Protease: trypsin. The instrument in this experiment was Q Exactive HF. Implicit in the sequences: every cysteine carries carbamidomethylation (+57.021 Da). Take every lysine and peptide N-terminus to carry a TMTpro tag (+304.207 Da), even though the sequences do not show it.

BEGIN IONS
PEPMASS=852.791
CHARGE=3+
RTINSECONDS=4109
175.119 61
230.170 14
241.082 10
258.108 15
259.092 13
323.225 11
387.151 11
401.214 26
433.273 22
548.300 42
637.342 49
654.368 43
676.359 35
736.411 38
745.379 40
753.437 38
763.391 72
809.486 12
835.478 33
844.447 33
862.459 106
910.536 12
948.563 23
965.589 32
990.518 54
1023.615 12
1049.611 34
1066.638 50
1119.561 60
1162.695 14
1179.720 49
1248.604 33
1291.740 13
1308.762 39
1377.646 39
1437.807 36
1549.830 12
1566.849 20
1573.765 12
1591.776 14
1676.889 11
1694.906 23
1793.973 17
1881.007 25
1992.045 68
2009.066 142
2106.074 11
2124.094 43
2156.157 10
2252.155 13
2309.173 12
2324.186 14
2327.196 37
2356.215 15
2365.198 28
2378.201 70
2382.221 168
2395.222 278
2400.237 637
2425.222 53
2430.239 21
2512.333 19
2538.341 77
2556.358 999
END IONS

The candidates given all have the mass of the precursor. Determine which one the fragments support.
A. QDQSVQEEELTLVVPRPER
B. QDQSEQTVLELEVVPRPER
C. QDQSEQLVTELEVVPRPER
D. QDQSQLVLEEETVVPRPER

A fits best. Matched b and y fragment ions: 26 for A, 14 for B, 14 for C and 14 for D.

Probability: 0.99
Identified fragments:
175.12 → y1
241.08 → EE-H2O internal
258.11 → QE internal
259.09 → EE internal
387.15 → QEE internal
401.21 → y3
433.27 → b1
548.30 → b2
637.34 → y5-NH3
654.37 → y5
676.36 → b3
736.41 → y6-NH3
745.38 → b4-H2O
753.44 → y6
763.39 → b4
835.48 → y7-NH3
844.45 → b5-H2O
862.46 → b5
948.56 → y8-NH3
965.59 → y8
990.52 → b6
1049.61 → y9-NH3
1066.64 → y9
1119.56 → b7
1162.70 → y10-NH3
1179.72 → y10
1248.60 → b8
1291.74 → y11-NH3
1308.76 → y11
1377.65 → b9
1437.81 → y12
1549.83 → y13-NH3
1566.85 → y13
1573.77 → b11-H2O
1591.78 → b11
1676.89 → y14-H2O
1694.91 → y14
1793.97 → y15
1881.01 → y16
1992.05 → y17-NH3
2009.07 → y17
2106.07 → y18-H2O
2124.09 → y18
2156.16 → b16
2556.36 → parent